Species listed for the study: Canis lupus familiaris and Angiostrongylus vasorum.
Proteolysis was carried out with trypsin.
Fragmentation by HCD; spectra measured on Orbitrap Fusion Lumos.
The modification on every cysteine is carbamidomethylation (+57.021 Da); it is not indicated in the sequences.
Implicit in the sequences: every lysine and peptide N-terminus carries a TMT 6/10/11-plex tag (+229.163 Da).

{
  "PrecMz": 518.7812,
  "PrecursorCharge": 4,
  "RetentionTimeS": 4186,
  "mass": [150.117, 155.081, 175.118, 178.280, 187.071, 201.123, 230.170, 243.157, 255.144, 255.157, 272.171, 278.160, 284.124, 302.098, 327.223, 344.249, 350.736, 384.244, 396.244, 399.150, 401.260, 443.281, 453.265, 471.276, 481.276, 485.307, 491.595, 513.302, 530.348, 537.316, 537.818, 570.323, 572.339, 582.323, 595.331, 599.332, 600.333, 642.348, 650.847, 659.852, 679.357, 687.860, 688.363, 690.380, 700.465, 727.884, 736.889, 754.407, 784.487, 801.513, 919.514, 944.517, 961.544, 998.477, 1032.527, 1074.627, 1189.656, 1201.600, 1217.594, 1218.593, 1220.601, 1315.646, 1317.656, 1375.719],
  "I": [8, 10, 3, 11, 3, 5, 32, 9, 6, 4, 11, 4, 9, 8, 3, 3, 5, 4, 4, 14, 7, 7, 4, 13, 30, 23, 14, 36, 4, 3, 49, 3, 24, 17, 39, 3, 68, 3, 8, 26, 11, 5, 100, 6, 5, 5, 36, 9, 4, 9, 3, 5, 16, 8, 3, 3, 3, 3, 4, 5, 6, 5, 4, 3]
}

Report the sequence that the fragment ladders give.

The precursor ion at m/z 518.7812 carries charge 4+, so its neutral mass is 2071.096 Da.

y series | from C-terminus | start H2O + H+ (19.018):
y1 175.118: +156.100 = R
y2 272.171: +97.053 = P
y4 700.465: +428.294 = a gap, perhaps A + K(+229.16)
y5 801.513: +101.048 = T
y6 961.544: +160.031 = C(+57.02)
y7 1074.627: +113.083 = L/I
y8 1189.656: +115.029 = D
y? 1375.719: +186.063 = a gap, perhaps W, or A + D, or E + G
From the last y ion up to MH+: 696.38 = residues left unassigned

Series: b; read from: N-terminus; start: a proton (1.007):
b1 327.223: +326.216 = P with the terminal +229.16
b2 513.302: +186.079 = W
b3 600.333: +87.031 = S
b5 754.407: +154.074 = a gap, perhaps G + P
b7 998.477: +244.070 = a gap, perhaps D + E, or M(+15.99) + P

From b 600.333, y 1375.719 and the neutral mass: 97.06 = P
From b 754.407, y 1375.719 and the neutral mass: 57.02 = G
From b 754.407, y 1189.656 and the neutral mass: 129.05 = E

Combined: PWSPGEDLCT{428.294}PR. These steps give only the mass of each gap. I and L are not distinguished.

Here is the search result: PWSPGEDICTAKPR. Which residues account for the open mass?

Gap 428.294 -> AK[TMT6plex] (428.295)
Peptide mass: 2071.093 Da (calculated).

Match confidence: 99%
Ion assignments: 175.118: y1 | 272.171: y2 | 700.465: y4 | 350.736: y4++ | 801.513: y5 | 401.260: y5++ | 961.544: y6 | 481.276: y6++ | 1074.627: y7 | 537.818: y7++ | 1189.656: y8 | 595.331: y8++ | 659.852: y9++ | 1375.719: y10 | 688.363: y10++ | 736.889: y11++ | 491.595: y11+++ | 327.223: b1 | 513.302: b2 | 600.333: b3 | 754.407: b5 | 998.477: b7 | 255.144: y2-NH3 | 784.487: y5-NH3 | 944.517: y6-NH3 | 650.847: y9-H2O++ | 679.357: y10-H2O++ | 727.884: y11-H2O++ | 582.323: b3-H2O | 485.307: a2 | 572.339: a3 | 155.081: internal-PG | 187.071: internal-GE | 284.124: internal-PGE | 302.098: internal-GED | 399.150: internal-PGED | 530.348: internal-TAK | 690.380: internal-CTAK | 230.170: cleaved tag